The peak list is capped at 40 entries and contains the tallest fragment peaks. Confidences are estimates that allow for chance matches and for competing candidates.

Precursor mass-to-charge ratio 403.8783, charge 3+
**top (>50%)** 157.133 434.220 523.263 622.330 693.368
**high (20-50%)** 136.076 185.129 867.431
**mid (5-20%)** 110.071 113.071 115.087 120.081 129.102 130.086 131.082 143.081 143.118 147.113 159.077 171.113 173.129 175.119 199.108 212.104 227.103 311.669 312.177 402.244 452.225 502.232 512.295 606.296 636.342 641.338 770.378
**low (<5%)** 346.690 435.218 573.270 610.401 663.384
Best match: ASALPEESLHR
Certainty: 99%
PTMs: none | Formula: C51H84N16O18 | Calculated mass: 1208.6149 Da | Error: -1.6 ppm | Peptide ends: one end was not made by the enzyme | Order not fixed by the main ion series: A1-S2, A3-L4, S8-L9
Peaks accounted for: immonium H (110.071), a2 (131.082), b2 (159.077), y1 (175.119), b3-H2O (212.104), y2 (312.177), y7++ (434.220), y4 (512.295), y5 (641.338), y6 (770.378), y7 (867.431)

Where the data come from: This sample is of Scophthalmus maximus origin. Conditions of this sample: material: liver lipid droplets; time: 48 hours post-injection; treatment: PBS injection (control). Proteins were cut into peptides with trypsin. The peptide ions were fragmented by HCD; the mass spectrometer was Q Exactive HF.